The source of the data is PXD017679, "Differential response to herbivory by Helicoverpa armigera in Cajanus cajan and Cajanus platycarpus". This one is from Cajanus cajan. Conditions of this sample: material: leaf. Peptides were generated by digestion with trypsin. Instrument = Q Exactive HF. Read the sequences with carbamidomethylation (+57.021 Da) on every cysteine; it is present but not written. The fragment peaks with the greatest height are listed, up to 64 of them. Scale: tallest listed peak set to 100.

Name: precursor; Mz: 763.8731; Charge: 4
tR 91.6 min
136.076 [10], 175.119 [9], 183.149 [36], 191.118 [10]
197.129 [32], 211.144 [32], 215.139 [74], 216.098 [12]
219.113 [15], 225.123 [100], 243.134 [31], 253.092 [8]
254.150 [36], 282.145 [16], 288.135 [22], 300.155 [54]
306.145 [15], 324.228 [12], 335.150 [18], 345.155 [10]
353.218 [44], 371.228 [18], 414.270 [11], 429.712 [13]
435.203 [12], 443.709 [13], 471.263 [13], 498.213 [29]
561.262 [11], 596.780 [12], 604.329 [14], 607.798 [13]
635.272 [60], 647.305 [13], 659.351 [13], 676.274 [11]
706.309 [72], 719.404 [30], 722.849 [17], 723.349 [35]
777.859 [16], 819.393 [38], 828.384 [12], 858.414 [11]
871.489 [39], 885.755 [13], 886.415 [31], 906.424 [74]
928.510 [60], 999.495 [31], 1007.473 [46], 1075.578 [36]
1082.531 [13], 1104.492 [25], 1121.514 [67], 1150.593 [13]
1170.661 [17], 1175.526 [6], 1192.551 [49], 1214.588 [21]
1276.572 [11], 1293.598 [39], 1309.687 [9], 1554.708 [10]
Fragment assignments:
175.119: y1+
335.150: y2+
498.213: y3+
635.272: y4+
706.309: y5+
819.393: y6+
906.424: y7+
1007.473: y8+
1121.514: y9+
561.262: y9++
1192.551: y10+
596.780: y10++
1293.598: y11+
647.305: y11++
1554.708: y14+
777.859: y14++
828.384: y15++
243.134: b2+
300.155: b3+
1104.492: y9-NH3+
1175.526: y10-NH3+
1276.572: y11-NH3+
225.123: b2-H2O+
282.145: b3-H2O+
215.139: a2+
183.149: internal PI-CO
197.129: internal VP
211.144: internal PI
216.098: internal NT
253.092: internal HD
254.150: internal GVP
288.135: internal GFT-H2O
306.145: internal GFT
324.228: internal PII
471.263: internal PIIM(+15.99)
723.349: internal PIIM(+15.99)HD
136.076: imm(Y)
Proposed peptide: ELGVPIIM(+15.99)HDYLTGGFTANTSLAHYCR [high]
Mods: oxidation on M8 | Calculated monoisotopic mass: 3051.4583 Da | Intensity explained: 68% | Bond coverage: 15 of 26 | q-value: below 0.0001 | Source protein: Ribulose bisphosphate carboxylase large chain (rbcL, O63094) | Residues whose order the peaks leave open: E1-L2, V4-L12, G14-F16